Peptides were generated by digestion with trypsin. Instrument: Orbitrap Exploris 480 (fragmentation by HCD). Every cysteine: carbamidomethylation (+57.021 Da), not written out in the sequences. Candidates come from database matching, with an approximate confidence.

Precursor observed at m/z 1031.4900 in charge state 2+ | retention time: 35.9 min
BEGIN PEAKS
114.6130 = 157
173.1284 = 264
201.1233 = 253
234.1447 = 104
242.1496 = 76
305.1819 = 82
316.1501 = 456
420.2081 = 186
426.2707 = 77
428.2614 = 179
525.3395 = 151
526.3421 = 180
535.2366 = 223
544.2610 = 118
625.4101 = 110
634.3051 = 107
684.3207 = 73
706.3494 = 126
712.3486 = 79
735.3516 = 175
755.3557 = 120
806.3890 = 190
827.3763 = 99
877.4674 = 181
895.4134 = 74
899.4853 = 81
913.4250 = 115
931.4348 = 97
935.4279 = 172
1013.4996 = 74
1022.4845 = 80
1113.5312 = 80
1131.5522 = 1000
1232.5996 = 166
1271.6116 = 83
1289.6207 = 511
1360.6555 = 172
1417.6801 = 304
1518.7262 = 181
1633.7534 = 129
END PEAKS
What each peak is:
a2	173.1284
b2	201.1233
y2	234.1447
y3	305.1819
b3	316.1501
y4	420.2081
y5	535.2366
b5	544.2610
y6	634.3051
b7-H2O	684.3207
y7	735.3516
b8-H2O	755.3557
y8	806.3890
b10-H2O	913.4250
b10	931.4348
y9	935.4279
precursor-H2O++	1022.4845
y11	1131.5522
y12	1232.5996
y13-H2O	1271.6116
y13	1289.6207
y14	1360.6555
y15	1417.6801
y16	1518.7262
y17	1633.7534
What it could be:
#1 TVDLDTGAGTPVEATVDN(deam)ASK	0.99
Formula: C85H140N22O37
Calculated mass: 2060.9750 Da
Backbone bonds with an ion: 17 of 20
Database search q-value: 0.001
Neutral mass: 2060.965 Da
Stretches of unproven order: T1-V2, P11-V12, S20-K21